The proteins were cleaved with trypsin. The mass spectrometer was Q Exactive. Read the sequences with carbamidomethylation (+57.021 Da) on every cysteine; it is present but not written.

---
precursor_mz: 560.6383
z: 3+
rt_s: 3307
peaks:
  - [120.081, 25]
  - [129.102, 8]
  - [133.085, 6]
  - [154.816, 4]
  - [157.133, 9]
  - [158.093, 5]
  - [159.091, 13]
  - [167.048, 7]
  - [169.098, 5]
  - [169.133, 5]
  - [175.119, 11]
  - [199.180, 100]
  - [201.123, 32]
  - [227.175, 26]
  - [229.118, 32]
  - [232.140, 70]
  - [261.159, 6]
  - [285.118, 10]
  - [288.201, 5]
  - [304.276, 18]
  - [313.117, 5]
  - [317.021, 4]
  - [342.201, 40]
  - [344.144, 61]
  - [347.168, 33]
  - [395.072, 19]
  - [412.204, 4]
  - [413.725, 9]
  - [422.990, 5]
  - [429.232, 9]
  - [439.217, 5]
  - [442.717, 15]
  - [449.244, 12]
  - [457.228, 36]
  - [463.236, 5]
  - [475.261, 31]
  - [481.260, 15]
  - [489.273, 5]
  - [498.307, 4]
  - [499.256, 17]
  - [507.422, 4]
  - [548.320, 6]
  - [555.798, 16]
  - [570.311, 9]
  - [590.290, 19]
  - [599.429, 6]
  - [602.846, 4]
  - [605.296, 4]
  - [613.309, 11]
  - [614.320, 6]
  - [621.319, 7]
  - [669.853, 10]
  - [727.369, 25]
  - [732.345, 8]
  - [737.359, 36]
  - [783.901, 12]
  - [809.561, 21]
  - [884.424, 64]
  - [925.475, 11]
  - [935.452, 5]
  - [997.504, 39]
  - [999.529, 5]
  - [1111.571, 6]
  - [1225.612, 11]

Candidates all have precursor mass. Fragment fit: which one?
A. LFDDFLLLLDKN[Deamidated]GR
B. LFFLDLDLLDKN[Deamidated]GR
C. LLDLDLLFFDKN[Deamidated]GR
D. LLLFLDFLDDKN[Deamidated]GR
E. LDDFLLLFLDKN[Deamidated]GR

Candidate C, LLDLDLLFFDKN[Deamidated]GR. Matched b and y ions: 7 for A, 7 for B, 19 for C, 8 for D and 8 for E.

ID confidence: 0.99
Fragment assignments:
F immonium	120.081
y1-NH3	158.093
y1	175.119
a2	199.180
int LD-CO	201.123
b2	227.175
int LD	229.118
y2	232.140
int LF	261.159
b3	342.201
int DLD	344.144
y3	347.168
y7++	442.717
int LDLD	457.228
y4	475.261
int DLLF	489.273
y8++	499.256
y9++	555.798
b5	570.311
y5	590.290
y10++	613.309
y11++	669.853
y12++	727.369
y6	737.359
y13++	783.901
y7	884.424
y8	997.504
y10	1225.612